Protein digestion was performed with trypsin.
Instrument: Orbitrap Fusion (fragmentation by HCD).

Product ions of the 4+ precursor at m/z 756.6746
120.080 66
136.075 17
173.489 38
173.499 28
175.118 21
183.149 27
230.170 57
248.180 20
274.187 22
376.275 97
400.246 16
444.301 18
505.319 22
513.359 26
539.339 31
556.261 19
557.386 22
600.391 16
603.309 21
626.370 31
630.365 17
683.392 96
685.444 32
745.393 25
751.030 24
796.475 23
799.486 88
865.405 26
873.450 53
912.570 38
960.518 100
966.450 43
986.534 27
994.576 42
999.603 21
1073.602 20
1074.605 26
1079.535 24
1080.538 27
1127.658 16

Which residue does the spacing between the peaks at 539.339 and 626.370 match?
The residue mass of serine (S) is 87.032, which matches the gap of 87.031.

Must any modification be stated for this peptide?
Yes. On the peptide: a TMT 6/10/11-plex tag on the N-terminus and a TMT 6/10/11-plex tag on K24.

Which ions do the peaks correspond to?
y1 = 376.28, y2 = 539.34, y3 = 626.37, y4 = 683.39, y5 = 796.48, y7 = 994.58, b2 = 444.30, b3 = 557.39, b4 = 685.44, b6 = 799.49, b7 = 912.57, b8 = 999.60, b9 = 1127.66, internal PLSEE = 556.26, immonium F = 120.08, immonium Y = 136.08, tag ion = 230.17

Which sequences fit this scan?
(tmt)-LTLQGGLSQLSFPLSEEPTLGSYK(tmt) (secure, 99%)